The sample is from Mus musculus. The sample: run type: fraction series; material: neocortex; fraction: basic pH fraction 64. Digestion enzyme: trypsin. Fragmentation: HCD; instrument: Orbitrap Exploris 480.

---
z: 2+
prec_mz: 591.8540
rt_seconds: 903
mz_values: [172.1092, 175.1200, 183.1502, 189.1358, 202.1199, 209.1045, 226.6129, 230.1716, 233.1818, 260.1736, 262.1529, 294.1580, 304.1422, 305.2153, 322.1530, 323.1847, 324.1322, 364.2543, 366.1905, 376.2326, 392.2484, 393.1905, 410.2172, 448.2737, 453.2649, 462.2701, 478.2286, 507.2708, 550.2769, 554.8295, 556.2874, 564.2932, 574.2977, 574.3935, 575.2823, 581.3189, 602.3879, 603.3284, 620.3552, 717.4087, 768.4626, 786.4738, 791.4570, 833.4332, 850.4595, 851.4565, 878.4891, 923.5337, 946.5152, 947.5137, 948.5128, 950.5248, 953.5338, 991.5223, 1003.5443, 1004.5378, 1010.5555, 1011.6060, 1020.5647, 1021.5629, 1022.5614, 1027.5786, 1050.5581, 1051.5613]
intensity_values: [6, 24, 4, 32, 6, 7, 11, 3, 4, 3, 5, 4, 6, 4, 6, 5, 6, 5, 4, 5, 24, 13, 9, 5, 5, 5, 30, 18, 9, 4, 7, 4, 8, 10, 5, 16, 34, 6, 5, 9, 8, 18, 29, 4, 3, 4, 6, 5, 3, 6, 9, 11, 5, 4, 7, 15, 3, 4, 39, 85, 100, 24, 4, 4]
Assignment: [+304.2071]-SPIYRSR
Confidence: moderate
Observed mass: 1181.693 Da
Fragment matches: 175.1200 y1, 262.1529 y2, 581.3189 y4, 791.4570 y6, 392.2484 b1, 602.3879 b3, 564.2932 y4-NH3, 364.2543 a1, 574.3935 a3, 305.2153 tag ion